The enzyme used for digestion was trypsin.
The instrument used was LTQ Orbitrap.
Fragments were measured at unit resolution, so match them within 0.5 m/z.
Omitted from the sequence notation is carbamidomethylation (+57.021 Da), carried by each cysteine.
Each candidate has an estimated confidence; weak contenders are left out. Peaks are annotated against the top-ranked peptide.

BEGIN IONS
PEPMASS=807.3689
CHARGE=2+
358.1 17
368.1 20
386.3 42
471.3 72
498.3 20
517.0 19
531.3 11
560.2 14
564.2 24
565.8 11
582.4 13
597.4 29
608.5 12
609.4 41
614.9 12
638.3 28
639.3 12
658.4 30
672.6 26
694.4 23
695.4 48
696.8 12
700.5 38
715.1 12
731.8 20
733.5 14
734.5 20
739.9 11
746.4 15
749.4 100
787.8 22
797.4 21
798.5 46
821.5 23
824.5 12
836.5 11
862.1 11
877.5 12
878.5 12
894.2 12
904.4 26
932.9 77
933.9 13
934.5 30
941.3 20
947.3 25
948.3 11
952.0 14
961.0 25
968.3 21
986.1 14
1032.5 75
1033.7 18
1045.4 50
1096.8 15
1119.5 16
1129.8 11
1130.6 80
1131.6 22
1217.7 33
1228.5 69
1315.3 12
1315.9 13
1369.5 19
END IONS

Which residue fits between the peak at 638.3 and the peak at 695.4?
Subtraction gives 57.1, which matches the residue mass of glycine (G) (57.0).

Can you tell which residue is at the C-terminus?
Lysine, symbol K.

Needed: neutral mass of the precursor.
From (m/z − 1.00728) × 2 we get 1612.723 Da.

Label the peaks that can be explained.
* 471.3 = y5
* 638.3 = y6
* 695.4 = y7
* 1032.5 = y10
* 517.0 = y10 2+
* 1228.5 = y12
* 614.9 = y12 2+
* 658.4 = y13 2+
* 715.1 = y14 2+
* 386.3 = b5
* 582.4 = b7
* 597.4 = y7-H3PO4
* 877.5 = y9-H3PO4
* 934.5 = y10-H3PO4
* 1130.6 = y12-H3PO4
* 1217.7 = y13-H3PO4
* 609.4 = y13-H3PO4 2+
* 694.4 = y15-H3PO4 2+
* 821.5 = b10-H3PO4
* 1045.4 = b12-H3PO4
* 798.5 = precursor-H2O 2+
* 1033.7 = y10 isotope

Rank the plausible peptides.
#1 GAGLSPVGS(ph)IGS(ph)PGGLK | confident, 99%

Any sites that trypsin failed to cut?
Zero missed sites.

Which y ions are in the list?
y5, y6, y7, y10, y12, y13 and y14.